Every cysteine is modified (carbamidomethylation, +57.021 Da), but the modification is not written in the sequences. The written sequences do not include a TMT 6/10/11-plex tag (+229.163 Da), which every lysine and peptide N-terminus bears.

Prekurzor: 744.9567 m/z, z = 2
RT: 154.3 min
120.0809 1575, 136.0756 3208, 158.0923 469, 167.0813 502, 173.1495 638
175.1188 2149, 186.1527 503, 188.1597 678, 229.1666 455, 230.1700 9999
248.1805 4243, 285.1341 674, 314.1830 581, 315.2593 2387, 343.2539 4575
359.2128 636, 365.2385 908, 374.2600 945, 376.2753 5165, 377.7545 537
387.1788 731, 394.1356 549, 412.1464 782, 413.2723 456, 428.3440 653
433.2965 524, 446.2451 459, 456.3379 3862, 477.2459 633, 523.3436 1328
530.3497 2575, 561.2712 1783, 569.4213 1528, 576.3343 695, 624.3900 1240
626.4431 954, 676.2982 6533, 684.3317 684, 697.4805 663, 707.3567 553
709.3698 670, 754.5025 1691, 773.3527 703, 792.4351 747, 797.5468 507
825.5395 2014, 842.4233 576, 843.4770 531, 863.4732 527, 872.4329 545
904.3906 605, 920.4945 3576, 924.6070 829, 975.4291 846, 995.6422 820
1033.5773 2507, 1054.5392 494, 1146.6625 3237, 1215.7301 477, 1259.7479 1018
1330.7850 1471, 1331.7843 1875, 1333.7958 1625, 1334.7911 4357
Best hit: LLLGAGAVAYGVR
Est. probability: 99%
Alternatives: -
Modified residues: only the fixed ones; Elemental formula: C66[13C]4H118N17[15N]O17; Calculated mass: 1487.9027 Da; Precursor mass error: -2.6 ppm; Intensity explained: 48%; Cleavages seen: 11 of 12; Taxon: Homo sapiens; Stretches of unproven order: Y10-G11
Marked peaks: 136.08: imm(Y); 158.09: y_1-NH3; 175.12: y_1; 230.17: cleaved tag; 314.18: y_3-NH3; 315.26: a_1; 343.25: b_1; 428.34: a_2; 456.34: b_2; 477.25: y_4-NH3; 569.42: b_3; 626.44: b_4; 697.48: b_5; 754.50: b_6; 792.44: y_8; 797.55: a_7; 825.54: b_7; 863.47: y_9; 920.49: y_10; 924.61: b_8; 995.64: b_9; 1033.58: y_11; 1146.66: y_12; 1215.73: b_11

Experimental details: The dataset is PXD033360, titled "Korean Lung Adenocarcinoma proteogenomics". Biological source: Homo sapiens. The sample: material: lung tissue; clinical group: never-smoker lung adenocarcinoma without EGFR or ALK alteration; extract: tryptic peptides, high-pH reversed-phase fraction, global proteome; fraction: 10. The digesting enzyme was trypsin. Fragmentation was carried out by HCD, with Q Exactive as the instrument.